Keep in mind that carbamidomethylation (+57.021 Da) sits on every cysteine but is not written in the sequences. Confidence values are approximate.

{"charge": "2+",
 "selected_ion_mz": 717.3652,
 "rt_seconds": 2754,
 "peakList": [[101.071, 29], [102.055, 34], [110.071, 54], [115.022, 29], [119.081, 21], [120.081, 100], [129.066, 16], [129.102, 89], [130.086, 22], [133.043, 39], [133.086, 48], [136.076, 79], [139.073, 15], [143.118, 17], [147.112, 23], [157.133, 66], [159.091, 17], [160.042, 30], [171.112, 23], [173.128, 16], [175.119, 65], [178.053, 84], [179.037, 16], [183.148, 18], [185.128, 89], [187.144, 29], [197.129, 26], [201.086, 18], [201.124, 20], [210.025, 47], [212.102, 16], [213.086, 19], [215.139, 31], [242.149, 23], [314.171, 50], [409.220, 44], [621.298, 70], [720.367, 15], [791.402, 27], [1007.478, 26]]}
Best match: IAEITDAVPDFSR, 0.99
Modified residues: none | Chemical formula: C63H100N16O22 | Calculated monoisotopic mass: 1432.7198 Da | Backbone bonds with an ion: 8 of 12 | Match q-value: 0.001 | Organism: Xenopus laevis | Order not shown by the fragments: I1-A2, T5-D6, P9-D10, F11-S12
Peak labels: 102.055 is immonium E | 120.081 is immonium F | 157.133 is a2 | 175.119 is y1 | 185.128 is b2 | 314.171 is b3 | 409.220 is y3 | 621.298 is y5 | 720.367 is y6 | 791.402 is y7 | 1007.478 is y9

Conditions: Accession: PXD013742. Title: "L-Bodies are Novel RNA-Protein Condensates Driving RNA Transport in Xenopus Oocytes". Source organism: Xenopus laevis. Formaldehyde cross-linked oocyte lysate, Sephacryl S400 size-exclusion, immunoprecipitation of void fractions, tryptic digestion, C18 Sep-Pak desalting; 90 min reversed-phase C18 gradient on Agilent 1200 HPLC with Q Exactive Plus. Sample details: material: oocyte lysate, cross-linked, size-exclusion void-volume fractions; time: stage II oocyte. Cleavage enzyme: trypsin.